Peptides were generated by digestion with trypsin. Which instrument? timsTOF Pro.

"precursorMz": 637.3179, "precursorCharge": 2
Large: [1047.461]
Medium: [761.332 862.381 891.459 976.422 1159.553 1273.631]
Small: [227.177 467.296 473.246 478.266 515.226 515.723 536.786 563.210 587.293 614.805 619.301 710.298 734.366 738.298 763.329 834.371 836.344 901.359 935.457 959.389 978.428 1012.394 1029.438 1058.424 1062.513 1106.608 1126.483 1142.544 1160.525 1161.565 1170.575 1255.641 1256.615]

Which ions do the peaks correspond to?
227.18 b2, 473.25 y3, 515.23 y8-H2O++, 515.72 y8-NH3++, 587.29 y4, 761.33 y5, 862.38 y6, 959.39 y7-NH3, 976.42 y7, 1029.44 y8-H2O, 1047.46 y8, 1142.54 y9-H2O, 1273.63 parent

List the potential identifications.
LIANTC[Propionamide]NYYK, 90%

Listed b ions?
b2.

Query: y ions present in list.
y3, y4, y5, y6, y7 and y8.